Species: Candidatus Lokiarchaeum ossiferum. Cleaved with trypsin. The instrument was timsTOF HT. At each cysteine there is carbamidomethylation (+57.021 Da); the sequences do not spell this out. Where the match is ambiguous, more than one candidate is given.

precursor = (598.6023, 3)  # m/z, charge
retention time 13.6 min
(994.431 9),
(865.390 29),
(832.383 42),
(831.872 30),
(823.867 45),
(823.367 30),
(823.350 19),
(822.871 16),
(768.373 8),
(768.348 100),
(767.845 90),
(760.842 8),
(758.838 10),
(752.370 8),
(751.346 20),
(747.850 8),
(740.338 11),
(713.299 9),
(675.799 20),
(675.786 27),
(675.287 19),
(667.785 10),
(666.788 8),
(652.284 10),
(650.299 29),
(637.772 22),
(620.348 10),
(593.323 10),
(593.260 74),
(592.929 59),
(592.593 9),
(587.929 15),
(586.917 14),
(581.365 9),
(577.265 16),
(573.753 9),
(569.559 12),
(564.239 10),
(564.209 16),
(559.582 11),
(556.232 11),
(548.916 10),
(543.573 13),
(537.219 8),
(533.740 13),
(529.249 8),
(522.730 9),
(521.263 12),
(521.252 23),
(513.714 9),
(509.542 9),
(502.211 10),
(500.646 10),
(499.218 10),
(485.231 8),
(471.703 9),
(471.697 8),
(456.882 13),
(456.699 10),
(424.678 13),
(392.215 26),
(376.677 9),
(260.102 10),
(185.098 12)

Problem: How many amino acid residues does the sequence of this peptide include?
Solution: Number of residues: 16.

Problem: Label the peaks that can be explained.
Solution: 392.215 -> y4 | 521.252 -> y5 +E | 650.299 -> y6 +E | 751.346 -> y7 +T | 865.390 -> y8 +N | 994.431 -> y9 +E | 675.287 -> y12^2 +PEE | 767.845 -> y14^2 +GK | 831.872 -> y15^2 +Q | 260.102 -> b2 +MQ | 424.678 -> y8-17^2 | 758.838 -> y14-18^2 | 822.871 -> y15-18^2 | 823.367 -> y15-17^2 | 513.714 -> b9-17^2 | 564.239 -> b10-17^2 | 592.593 -> p-18^3 | 592.929 -> p-17^3 | 593.260 -> p-17^3 isotope | 675.786 -> y12^2 isotope | 768.348 -> y14^2 isotope | 823.867 -> y15-17^2 isotope

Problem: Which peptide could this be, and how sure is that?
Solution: MQGKPEEENTEEGTSK
Match confidence: 0.99

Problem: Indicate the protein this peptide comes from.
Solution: Methionine--tRNA ligase (metG, A0ABY6HJV0), residues 568 to 583.